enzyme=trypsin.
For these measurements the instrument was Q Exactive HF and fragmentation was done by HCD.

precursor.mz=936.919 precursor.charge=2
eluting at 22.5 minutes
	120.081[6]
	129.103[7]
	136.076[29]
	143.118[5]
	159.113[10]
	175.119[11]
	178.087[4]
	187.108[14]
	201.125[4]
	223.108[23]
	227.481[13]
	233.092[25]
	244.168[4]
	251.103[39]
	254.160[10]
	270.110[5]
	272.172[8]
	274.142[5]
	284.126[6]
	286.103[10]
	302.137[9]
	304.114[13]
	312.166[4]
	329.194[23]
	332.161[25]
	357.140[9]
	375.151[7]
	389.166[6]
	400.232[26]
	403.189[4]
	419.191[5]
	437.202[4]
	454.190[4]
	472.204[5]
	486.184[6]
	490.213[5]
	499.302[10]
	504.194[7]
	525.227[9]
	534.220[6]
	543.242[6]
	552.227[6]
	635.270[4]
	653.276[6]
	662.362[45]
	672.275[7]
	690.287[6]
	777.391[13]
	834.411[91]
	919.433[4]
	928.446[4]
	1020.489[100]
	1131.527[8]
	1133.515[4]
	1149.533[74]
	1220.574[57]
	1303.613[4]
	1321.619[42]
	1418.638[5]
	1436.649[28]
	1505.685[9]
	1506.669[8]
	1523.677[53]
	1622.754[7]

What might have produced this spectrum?
YSVSDTAEWGDYVAGPR, near certain

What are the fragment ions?
m/z 136.076: Y immonium
m/z 159.113: internal-SV-28
m/z 175.119: y1
m/z 187.108: internal-SV
m/z 223.108: a2
m/z 233.092: b2-18
m/z 251.103: b2
m/z 254.160: y2-18
m/z 272.172: y2
m/z 274.142: internal-SVS
m/z 284.126: internal-VSD-18
m/z 286.103: internal-SDT-18
m/z 302.137: internal-VSD
m/z 304.114: internal-SDT
m/z 312.166: y3-17
m/z 329.194: y3
m/z 332.161: b3-18
m/z 375.151: internal-SDTA
m/z 389.166: internal-SVSD
m/z 400.232: y4
m/z 419.191: b4-18
m/z 437.202: b4
m/z 499.302: y5
m/z 534.220: b5-18
m/z 552.227: b5
m/z 635.270: b6-18
m/z 653.276: b6
m/z 662.362: y6
m/z 777.391: y7
m/z 834.411: y8
m/z 1020.489: y9
m/z 1131.527: y10-18
m/z 1149.533: y10
m/z 1220.574: y11
m/z 1303.613: y12-18
m/z 1321.619: y12
m/z 1418.638: y13-18
m/z 1436.649: y13
m/z 1523.677: y14
m/z 1622.754: y15

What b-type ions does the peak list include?
b2, b4, b5 and b6.